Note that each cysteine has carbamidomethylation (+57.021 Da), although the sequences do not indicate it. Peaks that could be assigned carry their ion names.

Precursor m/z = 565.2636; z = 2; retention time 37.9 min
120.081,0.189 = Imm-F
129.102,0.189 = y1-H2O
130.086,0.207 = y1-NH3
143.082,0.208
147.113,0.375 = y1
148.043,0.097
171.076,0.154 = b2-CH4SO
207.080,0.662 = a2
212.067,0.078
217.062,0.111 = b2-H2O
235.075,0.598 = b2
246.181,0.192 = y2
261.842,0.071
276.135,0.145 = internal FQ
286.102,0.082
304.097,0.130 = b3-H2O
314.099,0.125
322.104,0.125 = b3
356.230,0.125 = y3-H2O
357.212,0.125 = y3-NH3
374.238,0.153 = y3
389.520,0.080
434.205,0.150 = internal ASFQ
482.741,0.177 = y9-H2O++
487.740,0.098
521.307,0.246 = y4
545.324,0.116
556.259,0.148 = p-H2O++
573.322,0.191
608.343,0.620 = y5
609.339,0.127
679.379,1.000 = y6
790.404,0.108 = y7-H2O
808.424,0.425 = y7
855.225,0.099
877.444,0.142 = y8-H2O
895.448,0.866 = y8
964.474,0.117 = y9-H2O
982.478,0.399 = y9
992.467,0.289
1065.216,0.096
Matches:
1) M[+15.9949]SSEASFQVK - 99%
Modifications: oxidation on M1; Backbone bonds with an ion: 9 of 9; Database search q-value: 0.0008; Protein match: Pyruvate dehydrogenase E1 component subunit alpha (RvY_06912-1, A0A1D1V094); Precursor neutral mass: 1128.513 Da

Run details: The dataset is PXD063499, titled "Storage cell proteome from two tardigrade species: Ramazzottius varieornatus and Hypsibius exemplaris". The study's record names Ramazzottius varieornatus and Hypsibius exemplaris. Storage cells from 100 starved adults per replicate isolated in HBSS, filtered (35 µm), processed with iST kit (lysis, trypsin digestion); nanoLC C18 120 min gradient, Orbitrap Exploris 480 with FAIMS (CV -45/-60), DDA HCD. Experimental condition: material: storage cells; treatment: starved 48 h. Protease for the digest: trypsin. Run on Orbitrap Exploris 480, fragmented with HCD.